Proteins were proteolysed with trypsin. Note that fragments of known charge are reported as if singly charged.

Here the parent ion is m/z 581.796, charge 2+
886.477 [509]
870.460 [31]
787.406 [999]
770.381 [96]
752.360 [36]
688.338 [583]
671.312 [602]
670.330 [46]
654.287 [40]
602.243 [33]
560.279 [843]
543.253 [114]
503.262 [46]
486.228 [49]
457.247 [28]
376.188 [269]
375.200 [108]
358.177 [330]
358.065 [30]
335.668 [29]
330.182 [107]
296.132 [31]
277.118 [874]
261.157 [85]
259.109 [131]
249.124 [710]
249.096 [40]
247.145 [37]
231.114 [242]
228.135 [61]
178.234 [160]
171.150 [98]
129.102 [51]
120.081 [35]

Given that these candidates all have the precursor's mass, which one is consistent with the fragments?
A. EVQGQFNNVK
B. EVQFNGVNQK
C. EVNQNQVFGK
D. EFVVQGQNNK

Final answer: D, EFVVQGQNNK.

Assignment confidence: 0.99
Ion assignments:
- y7, 787.406
- b2, 277.118
- y5, 560.279
- a2, 249.124
- y6-NH3, 671.312
- y6, 688.338
- y8, 886.477
- b3-H2O, 358.177
- b3, 376.188
- b2-H2O, 259.109
- y5-NH3, 543.253
- y3, 375.200
- b7-H2O, 770.381
- y2, 261.157
- internal VQ, 228.135
- y1-H2O, 129.102
- y4-NH3, 486.228
- y4, 503.262
- internal FV, 247.145
- immonium F, 120.081
- b4-H2O, 457.247